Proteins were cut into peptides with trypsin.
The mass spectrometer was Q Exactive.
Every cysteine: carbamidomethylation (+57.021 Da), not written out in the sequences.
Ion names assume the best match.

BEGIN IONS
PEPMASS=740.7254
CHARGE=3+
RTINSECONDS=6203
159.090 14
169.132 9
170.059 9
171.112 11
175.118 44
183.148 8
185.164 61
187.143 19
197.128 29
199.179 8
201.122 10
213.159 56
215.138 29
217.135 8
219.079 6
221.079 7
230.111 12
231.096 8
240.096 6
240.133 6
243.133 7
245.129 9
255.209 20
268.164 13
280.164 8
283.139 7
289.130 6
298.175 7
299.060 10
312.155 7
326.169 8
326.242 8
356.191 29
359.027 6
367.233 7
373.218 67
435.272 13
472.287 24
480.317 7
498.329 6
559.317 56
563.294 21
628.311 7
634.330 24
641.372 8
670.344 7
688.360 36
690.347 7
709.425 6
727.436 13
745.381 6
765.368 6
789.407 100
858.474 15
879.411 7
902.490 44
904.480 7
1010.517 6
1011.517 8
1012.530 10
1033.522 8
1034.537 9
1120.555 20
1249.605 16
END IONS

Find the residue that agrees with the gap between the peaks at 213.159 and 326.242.
Here the gap is 113.083, a match for leucine or isoleucine (L/I) with its residue mass of 113.084.

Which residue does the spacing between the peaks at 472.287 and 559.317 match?
The spacing of 87.030 matches serine (S), whose residue mass is 87.032.

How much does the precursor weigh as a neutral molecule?
Result 2219.154 Da; calc: (m/z − 1.00728) × 3.

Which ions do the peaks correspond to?
y1 at 175.118, y3 at 373.218, y4 at 472.287, y5 at 559.317, y5++ at 280.164, y6 at 688.360, y7 at 789.407, y8 at 902.490, y9 at 1033.522, y10 at 1120.555, y11 at 1249.605, b2 at 213.159, b3 at 326.242, b5 at 498.329, b7 at 727.436, b8 at 858.474, y3-NH3 at 356.191, y6-H2O at 670.344, b5-H2O at 480.317, b7-H2O at 709.425, a2 at 185.164, int(VP-CO) at 169.132, int(IT-CO) at 187.143, int(VP) at 197.128, int(IT) at 215.138, int(ML-CO) at 217.135, int(SM) at 219.079, int(TQ) at 230.111, int(TE) at 231.096, int(LE) at 243.133, int(ML) at 245.129, int(VPT) at 298.175

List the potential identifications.
- VIITATQMLESMITESVPTR (near certain, 99%)

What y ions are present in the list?
y1, y3, y4, y5, y6, y7, y8, y9, y10 and y11.